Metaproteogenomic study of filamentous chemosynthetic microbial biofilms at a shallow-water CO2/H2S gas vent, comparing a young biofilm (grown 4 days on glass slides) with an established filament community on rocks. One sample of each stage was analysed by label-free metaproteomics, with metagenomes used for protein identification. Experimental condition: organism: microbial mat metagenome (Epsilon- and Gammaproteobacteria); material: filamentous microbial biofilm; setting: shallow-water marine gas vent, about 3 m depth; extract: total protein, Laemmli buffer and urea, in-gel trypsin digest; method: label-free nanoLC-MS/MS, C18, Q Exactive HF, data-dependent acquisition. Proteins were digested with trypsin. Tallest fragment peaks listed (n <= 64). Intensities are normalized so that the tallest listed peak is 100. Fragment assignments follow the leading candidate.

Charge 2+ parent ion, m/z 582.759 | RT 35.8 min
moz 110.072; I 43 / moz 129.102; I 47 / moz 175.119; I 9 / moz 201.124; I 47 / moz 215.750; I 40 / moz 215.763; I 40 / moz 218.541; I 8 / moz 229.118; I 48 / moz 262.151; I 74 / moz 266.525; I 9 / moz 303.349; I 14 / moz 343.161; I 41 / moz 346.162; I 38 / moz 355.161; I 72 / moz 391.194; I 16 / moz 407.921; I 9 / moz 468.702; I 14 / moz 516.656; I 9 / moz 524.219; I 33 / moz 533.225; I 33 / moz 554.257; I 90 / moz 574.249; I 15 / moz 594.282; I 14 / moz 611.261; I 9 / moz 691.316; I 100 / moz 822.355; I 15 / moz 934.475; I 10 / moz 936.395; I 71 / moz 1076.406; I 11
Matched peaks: y(5)+ = 691.316, y(4)+ = 554.257, y(2)+ = 262.151, y(7)+ = 936.395, b(2)+ = 229.118, a(2)+ = 201.124, imm H = 110.072, b(3)+ = 343.161, y(5)++ = 346.162, y(8)++ = 533.225, y(8)-H2O++ = 524.219, y(3)+ = 391.194, y(6)+ = 822.355, p-NH3++ = 574.249, y(7)++ = 468.702, b(5)+ = 611.261, y(1)+ = 175.119
Best match: VENMHYESR
Match confidence: 0.99
Competing matches: none
Modifications: none
Formula: C48H73N15O17S
Theoretical neutral mass: 1163.5030 Da
Share of listed intensity explained: 71%
Bond coverage: 8 of 8
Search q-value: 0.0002
Measured neutral mass: 1163.503 Da